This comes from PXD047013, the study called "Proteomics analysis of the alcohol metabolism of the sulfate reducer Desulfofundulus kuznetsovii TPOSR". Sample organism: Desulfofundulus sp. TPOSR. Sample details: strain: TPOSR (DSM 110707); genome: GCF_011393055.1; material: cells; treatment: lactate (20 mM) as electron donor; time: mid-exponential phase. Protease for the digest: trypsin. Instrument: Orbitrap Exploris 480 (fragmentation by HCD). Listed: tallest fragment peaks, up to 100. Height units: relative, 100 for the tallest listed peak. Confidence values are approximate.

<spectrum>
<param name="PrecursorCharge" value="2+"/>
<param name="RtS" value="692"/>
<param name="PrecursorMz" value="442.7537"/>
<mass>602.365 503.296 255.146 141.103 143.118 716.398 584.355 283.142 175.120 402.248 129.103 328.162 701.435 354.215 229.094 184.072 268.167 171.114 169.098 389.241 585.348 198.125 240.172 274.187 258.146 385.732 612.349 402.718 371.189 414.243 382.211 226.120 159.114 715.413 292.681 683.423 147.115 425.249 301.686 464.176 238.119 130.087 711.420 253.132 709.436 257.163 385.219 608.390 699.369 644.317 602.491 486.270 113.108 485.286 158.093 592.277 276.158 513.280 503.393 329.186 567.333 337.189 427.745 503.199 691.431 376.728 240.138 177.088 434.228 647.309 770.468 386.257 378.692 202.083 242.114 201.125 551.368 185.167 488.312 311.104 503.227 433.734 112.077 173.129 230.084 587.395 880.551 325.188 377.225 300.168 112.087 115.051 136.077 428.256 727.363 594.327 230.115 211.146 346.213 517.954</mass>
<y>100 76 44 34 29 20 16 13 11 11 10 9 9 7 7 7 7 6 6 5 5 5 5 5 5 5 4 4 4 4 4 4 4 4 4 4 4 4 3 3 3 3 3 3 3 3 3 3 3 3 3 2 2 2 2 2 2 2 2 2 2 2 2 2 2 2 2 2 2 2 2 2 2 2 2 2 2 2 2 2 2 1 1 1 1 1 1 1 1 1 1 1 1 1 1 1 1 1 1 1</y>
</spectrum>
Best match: GGS[Dehydrated]VVTQVR - 0.85 / something else - 0.15
Modifications: dehydration on S3; Formula: C37H65N13O12; Theoretical neutral mass: 883.4876 Da; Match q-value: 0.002; Measured neutral mass: 883.493 Da; Residues the ladder does not order: none
Fragment matches:
112.087  immonium R-17
115.051  b2
141.103  int S[Dehydrated]V-28
158.093  y1-17
169.098  int S[Dehydrated]V
173.129  int VT-28
175.120  y1
184.072  b3
201.125  int VT
226.120  int GS[Dehydrated]V
230.115  int TQ
255.146  a4
257.163  y2-17
268.167  int S[Dehydrated]VV
274.187  y2
283.142  b4
292.681  y5-18^2
301.686  y5^2
325.188  int GS[Dehydrated]VV
329.186  int VTQ
354.215  a5
376.728  y7-18^2
382.211  b5
385.219  y3-17
385.732  y7^2
402.248  y3
414.243  y8^2
428.256  int VVTQ
485.286  y4-18
486.270  y4-17
503.296  y4
584.355  y5-18
602.365  y5
683.423  y6-18
701.435  y6